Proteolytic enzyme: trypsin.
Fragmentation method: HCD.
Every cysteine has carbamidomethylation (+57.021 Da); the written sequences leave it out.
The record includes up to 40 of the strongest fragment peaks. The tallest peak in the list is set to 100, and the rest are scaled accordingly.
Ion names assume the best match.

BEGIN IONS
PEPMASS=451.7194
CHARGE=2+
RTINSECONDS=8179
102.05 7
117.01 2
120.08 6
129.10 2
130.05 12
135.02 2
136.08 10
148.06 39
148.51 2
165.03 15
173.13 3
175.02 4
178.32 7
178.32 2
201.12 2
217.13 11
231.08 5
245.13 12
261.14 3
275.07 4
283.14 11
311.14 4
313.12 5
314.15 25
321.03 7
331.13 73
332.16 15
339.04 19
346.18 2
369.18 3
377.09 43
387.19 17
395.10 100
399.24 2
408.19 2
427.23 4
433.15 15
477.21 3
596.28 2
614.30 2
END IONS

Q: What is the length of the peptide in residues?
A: A total of 7 residues.

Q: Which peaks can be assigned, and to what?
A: 102.05 -> E immonium, 120.08 -> F immonium, 130.05 -> y1-H2O, 136.08 -> Y immonium, 148.06 -> y1, 261.14 -> y2, 283.14 -> a2, 311.14 -> b2, 408.19 -> b3

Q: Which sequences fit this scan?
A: YFPFSIE
Confidence: 95%
Next best: none found

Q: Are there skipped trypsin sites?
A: None were missed.